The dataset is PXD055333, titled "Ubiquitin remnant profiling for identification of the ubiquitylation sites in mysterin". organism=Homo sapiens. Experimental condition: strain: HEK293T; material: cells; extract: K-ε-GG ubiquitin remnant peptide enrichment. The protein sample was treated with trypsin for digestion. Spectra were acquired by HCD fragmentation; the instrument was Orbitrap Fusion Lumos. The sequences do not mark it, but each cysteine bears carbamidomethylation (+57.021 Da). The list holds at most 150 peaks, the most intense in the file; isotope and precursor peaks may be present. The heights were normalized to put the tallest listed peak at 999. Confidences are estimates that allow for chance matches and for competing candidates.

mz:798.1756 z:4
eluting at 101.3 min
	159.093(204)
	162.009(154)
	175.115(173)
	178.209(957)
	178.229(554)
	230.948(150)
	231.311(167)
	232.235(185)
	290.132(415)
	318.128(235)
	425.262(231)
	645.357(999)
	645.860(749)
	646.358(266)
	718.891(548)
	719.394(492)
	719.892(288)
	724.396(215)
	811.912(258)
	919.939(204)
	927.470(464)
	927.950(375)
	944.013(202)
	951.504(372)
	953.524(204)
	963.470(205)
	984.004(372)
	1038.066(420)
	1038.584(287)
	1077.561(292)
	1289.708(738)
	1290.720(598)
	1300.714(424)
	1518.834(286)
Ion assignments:
mz,ion
425.262,y3
951.504,y9
1289.708,y12
645.357,y12++
718.891,y13++
1038.584,b9
159.093,Imm-W
645.860,y12++ isotope
646.358,y12++ 2nd isotope
719.394,y13++ isotope
719.892,y13++ 2nd isotope
1290.720,y12 isotope
Rank 1: LDVGK[GG]VLQASVLDDWFPLQGGQGQVHLR
Confidence: weak, 60%
Lower-ranked matches: another sequence or form [weak, 40%]
Precursor neutral mass: 3188.673 Da